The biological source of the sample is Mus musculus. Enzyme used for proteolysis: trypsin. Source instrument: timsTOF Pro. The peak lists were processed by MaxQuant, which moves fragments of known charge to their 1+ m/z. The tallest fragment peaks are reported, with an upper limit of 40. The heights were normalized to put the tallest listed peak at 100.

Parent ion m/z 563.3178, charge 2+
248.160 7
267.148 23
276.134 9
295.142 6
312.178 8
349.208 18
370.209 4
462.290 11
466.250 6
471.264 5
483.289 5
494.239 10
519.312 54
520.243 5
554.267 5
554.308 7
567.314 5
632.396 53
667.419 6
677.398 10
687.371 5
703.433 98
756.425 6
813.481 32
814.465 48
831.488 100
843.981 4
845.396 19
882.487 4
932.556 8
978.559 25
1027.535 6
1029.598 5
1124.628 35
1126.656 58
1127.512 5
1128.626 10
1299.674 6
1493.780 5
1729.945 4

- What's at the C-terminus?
  K = lysine.

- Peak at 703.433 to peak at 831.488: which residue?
  The spacing of 128.055 matches glutamine (Q), whose residue mass is 128.059.

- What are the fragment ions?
  248.160 = y2 +TK, 349.208 = y3 +T, 462.290 = y4 +I, 519.312 = y5 +G, 632.396 = y6 +L, 703.433 = y7 +A, 831.488 = y8 +Q, 978.559 = y9 +F, 295.142 = b2 +FF, 494.239 = b4 +QA, 813.481 = y8-18, 814.465 = y8-17, 267.148 = a2, 554.308 = precursor-18^2, 276.134 = FQ internal, 370.209 = QALG internal

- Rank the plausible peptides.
  FFQALGITTK
Estimated probability: 99%
Also possible: none

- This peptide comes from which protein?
  Large ribosomal subunit protein uL10 (Rplp0, P14869), residues 137 to 146.

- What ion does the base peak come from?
  The signal at m/z 831.488 corresponds to y8, namely the last 8 residues (QALGITTK), charge 1+.

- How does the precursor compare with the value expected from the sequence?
  The m/z calculates to 563.3188, so the error is -1.7 ppm.